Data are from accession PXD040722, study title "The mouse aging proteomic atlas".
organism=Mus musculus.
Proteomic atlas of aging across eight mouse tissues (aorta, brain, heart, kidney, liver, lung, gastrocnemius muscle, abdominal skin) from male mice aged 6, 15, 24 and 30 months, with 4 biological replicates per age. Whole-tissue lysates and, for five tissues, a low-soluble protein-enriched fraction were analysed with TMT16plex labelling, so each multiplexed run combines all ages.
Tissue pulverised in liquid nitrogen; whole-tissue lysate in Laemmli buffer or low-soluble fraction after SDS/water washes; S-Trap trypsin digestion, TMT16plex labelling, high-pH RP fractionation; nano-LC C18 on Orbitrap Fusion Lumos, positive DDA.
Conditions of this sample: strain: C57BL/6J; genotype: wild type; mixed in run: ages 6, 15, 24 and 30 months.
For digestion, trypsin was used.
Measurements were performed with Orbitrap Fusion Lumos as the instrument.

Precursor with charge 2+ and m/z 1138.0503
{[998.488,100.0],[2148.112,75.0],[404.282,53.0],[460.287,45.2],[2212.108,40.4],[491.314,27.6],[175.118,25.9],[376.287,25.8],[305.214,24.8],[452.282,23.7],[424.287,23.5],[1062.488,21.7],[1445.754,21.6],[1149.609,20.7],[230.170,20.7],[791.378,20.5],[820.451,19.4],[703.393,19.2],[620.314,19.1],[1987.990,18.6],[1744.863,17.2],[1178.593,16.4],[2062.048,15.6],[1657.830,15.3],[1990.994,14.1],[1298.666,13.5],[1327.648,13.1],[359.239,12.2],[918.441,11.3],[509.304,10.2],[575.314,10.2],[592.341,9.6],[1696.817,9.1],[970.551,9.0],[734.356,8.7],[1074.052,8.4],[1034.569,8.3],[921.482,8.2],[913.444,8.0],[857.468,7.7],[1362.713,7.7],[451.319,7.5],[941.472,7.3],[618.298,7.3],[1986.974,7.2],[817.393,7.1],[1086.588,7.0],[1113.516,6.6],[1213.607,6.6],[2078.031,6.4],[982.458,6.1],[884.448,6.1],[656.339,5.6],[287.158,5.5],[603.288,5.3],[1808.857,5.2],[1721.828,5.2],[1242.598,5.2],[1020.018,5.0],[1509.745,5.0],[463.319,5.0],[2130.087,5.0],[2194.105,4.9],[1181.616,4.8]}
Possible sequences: {"[TMTpro]-FGM[Oxidation]LDTIDGPGM[Oxidation]EDTALR": 0.98}
Formula: C90[13C]7H156N22[15N]2O34S2; Calculated monoisotopic mass: 2274.0833 Da; Explained intensity: 39%; Observed mass: 2274.086 Da; Order taken from the database: L4-D5, T6-D8, G9-E13, A16-L17
Identified fragments:
| m/z | ion |
|---|---|
| 998.49 | y(10)-CH4SO |
| 460.29 | y(4) |
| 175.12 | y(1) |
| 305.21 | whole tag |
| 452.28 | b(1) |
| 424.29 | a(1) |
| 1062.49 | y(10) |
| 1149.61 | b(8)-CH4SO |
| 820.45 | b(5)-CH4SO |
| 1327.65 | y(13)-CH4SO |
| 359.24 | y(3) |
| 509.30 | b(2) |
| 575.31 | y(5) |
| 592.34 | b(3)-CH4SO |
| 941.47 | y(9)-CH4SO |
| 1113.52 | y(11)-CH4SO |
| 1213.61 | b(8) |
| 884.45 | b(5) |
| 656.34 | b(3) |